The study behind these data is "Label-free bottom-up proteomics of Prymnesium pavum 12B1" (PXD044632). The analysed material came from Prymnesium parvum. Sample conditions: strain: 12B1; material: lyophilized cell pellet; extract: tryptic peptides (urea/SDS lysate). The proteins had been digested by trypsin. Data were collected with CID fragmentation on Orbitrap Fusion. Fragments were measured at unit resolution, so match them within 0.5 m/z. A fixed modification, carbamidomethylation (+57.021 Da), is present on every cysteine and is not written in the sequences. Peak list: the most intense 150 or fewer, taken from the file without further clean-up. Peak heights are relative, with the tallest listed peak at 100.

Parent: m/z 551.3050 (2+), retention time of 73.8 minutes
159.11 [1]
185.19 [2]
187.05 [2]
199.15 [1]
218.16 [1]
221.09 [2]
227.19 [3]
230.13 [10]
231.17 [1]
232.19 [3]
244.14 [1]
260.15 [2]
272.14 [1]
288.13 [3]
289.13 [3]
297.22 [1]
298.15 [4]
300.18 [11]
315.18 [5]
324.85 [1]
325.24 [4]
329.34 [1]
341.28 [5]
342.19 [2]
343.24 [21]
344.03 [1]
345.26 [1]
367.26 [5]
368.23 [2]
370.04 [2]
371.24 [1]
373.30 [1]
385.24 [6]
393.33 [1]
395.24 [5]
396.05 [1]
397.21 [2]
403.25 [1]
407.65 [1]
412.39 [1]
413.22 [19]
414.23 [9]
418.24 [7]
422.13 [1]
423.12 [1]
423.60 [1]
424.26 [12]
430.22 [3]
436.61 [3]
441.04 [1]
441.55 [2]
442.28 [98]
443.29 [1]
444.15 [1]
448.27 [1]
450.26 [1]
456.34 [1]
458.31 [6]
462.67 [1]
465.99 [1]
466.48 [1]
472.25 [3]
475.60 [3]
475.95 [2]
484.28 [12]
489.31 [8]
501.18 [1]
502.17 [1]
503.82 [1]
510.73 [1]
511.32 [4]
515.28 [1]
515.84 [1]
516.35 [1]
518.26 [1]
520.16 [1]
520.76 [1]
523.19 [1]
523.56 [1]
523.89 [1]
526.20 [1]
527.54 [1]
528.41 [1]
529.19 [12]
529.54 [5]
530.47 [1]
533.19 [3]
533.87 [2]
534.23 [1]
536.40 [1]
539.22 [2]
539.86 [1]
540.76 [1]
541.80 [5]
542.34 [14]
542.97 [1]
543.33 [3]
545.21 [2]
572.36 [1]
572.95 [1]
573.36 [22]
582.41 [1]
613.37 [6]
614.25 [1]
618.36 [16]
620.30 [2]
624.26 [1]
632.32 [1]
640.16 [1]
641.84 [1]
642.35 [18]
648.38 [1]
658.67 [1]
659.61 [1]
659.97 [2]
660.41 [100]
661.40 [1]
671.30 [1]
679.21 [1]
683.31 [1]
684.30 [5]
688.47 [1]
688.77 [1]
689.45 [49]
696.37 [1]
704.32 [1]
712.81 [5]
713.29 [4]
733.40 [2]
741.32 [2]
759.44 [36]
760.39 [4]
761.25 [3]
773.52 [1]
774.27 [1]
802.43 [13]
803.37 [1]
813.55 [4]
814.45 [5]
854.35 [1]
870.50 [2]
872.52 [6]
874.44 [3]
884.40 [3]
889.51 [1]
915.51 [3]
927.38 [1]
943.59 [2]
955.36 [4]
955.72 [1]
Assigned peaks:
* 230.13 = b3
* 232.19 = y2
* 315.18 = a4
* 325.24 = b4-H2O
* 343.24 = b4
* 424.26 = b5-H2O or y4-H2O
* 442.28 = y4 or b5
* 472.25 = y9++
* 511.32 = b6-H2O
* 529.19 = b6
* 542.34 = p-H2O++
* 573.36 = y5
* 642.35 = b7-H2O or y6-H2O
* 660.41 = y6
* 661.40 = y6 iso1
* 759.44 = y7
* 760.39 = y7 iso1
* 872.52 = y8
* 943.59 = y9
Peptide candidates:
* SAALVSMPLGR [0.99]
Elemental formula: C47H84N14O14S
Intensity explained: 51%
Cleavages seen: 6 of 10
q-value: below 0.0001
Taxon: Prymnesium parvum
Observed mass: 1100.595 Da
Order not shown by the fragments: S1-A2, M7-L9, G10-R11